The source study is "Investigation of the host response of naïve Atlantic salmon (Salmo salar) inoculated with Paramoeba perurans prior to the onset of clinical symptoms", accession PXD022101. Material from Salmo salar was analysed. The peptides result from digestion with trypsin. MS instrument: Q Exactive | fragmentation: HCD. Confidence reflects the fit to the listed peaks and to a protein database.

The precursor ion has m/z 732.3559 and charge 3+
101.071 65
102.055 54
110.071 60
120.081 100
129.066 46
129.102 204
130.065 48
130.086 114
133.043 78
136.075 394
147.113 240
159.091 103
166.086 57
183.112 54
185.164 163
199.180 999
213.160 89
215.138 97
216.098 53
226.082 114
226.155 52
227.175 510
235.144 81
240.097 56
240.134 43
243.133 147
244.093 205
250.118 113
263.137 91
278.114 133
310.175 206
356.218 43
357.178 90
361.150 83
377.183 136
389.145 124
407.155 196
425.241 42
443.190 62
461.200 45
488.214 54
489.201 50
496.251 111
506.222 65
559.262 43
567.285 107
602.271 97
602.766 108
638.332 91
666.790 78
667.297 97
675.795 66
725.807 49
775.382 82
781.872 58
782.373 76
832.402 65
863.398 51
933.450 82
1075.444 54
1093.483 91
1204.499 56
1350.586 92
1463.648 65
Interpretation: LLENYVIEQC(cam)TGHAAWYK
Conf.: 99%
Modifications: carbamidomethylation on C10
Formula: C100H147N25O29S
Monoisotopic mass: 2194.0517 Da
Intensity explained: 87%
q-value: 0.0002
From protein: Lectin (LOC106597314, A0A1S3QVR5)
Location: 31-48
Precursor neutral mass: 2194.046 Da
Annotated peaks:
101.071 65 Imm-Q
102.055 54 Imm-E
110.071 60 Imm-H
120.081 100 unknown
129.066 46 unknown
129.102 204 y1-H2O
130.065 48 unknown
130.086 114 y1-NH3
133.043 78 Imm-C(cam)
136.075 394 Imm-Y
147.113 240 y1
159.091 103 Imm-W
166.086 57 unknown
183.112 54 unknown
185.164 163 int(VI-CO)
199.180 999 a2
213.160 89 int(VI)
215.138 97 int(LE-CO)
216.098 53 int(EN-CO)
226.082 114 int(EN-H2O)
226.155 52 unknown
227.175 510 b2
235.144 81 int(YV-CO)
240.097 56 unknown
240.134 43 unknown
243.133 147 int(LE)
244.093 205 int(EN)
250.118 113 int(NY-CO)
263.137 91 int(YV)
278.114 133 int(NY)
310.175 206 y2
356.218 43 b3
357.178 90 int(LEN)
361.150 83 unknown
377.183 136 int(NYV)
389.145 124 int(ENY-H2O)
407.155 196 int(ENY)
425.241 42 unknown
443.190 62 unknown
461.200 45 unknown
488.214 54 unknown
489.201 50 unknown
496.251 111 y3
506.222 65 int(ENYV)
559.262 43 unknown
567.285 107 y4
602.271 97 y10-H2O^2+
602.766 108 y10-NH3^2+
638.332 91 y5
666.790 78 y11-H2O^2+
667.297 97 y11-H2O^2+ isotope
675.795 66 y11^2+
725.807 49 unknown
775.382 82 y6
781.872 58 y13^2+
782.373 76 y13^2+ isotope
832.402 65 y7
863.398 51 y14^2+
933.450 82 y8
1075.444 54 unknown
1093.483 91 y9
1204.499 56 y10-NH3
1350.586 92 y11
1463.648 65 y12